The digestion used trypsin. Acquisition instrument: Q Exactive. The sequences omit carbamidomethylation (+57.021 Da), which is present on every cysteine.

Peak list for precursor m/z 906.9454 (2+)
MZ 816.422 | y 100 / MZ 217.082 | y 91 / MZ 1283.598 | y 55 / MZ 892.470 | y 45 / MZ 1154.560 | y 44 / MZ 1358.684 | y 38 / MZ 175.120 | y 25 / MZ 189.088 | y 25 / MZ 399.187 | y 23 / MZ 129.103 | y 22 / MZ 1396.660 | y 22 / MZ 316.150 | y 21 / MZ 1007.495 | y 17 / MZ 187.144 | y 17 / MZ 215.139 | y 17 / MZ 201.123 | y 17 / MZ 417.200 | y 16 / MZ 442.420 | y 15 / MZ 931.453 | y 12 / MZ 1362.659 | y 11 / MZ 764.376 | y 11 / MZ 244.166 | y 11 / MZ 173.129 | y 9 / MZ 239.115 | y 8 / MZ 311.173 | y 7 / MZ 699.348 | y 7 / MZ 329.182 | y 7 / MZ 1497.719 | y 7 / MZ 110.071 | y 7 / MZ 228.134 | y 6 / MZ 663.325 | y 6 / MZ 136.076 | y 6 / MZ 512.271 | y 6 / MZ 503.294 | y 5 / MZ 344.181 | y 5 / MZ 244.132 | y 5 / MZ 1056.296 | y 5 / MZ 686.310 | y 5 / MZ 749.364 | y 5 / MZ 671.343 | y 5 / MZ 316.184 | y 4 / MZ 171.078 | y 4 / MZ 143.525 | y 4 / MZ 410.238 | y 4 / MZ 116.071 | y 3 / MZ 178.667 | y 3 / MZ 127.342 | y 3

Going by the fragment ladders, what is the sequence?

The precursor, m/z 906.9454 with charge state 2+, has neutral mass 1811.876 Da.

y ions read from the C-terminal end; the starting point is water plus a proton (19.018):
y1 175.120: +156.102 = R
y? 663.325: +488.205 = an unassigned stretch
y? 764.376: +101.051 = T
y? 892.470: +128.094 = K
y? 1007.495: +115.025 = D
y? 1154.560: +147.065 = F
y? 1283.598: +129.038 = E
y? 1497.719: +214.121 = tentatively L/I + T, order unknown
From: last y ion; to: whole peptide (MH+); difference: 315.16 = an unassigned stretch

Starting from a proton (1.007), the b series reads from the N-terminus:
b2 217.082: +216.075 = tentatively D + T, or E + S, order unknown
b3 316.150: +99.068 = V
b4 417.200: +101.050 = T

Given the precursor mass, the b ion at 417.200 and the y ion at 1283.598 break bonds that are 113.09 apart: L/I

Putting the steps together: [216.075 Da]VTLEFDKT[488.205 Da]R. This is not a full sequence. L = Leu or Ile.

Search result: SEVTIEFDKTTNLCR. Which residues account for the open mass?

SE accounts for the 216.075 gap (calc. 216.075).
TNLC(cam) accounts for the 488.205 gap (calc. 488.205).
Its calculated mass is 1811.872 Da, and the precursor gives 1811.876.

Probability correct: 99%
Peaks accounted for:
b2: 217.082
y10: 1283.598
y7: 892.470
y9: 1154.560
y1: 175.120
a2: 189.088
b4-H2O: 399.187
b3: 316.150
y8: 1007.495
internal-TI-CO: 187.144
internal-TI: 215.139
internal-VT: 201.123
b4: 417.200
y6: 764.376
internal-VT-CO: 173.129
internal-TNL-H2O: 311.173
internal-TNL: 329.182
y12: 1497.719
internal-NL: 228.134
y5: 663.325
b5-H2O: 512.271
internal-TIE: 344.181
y12 2+: 749.364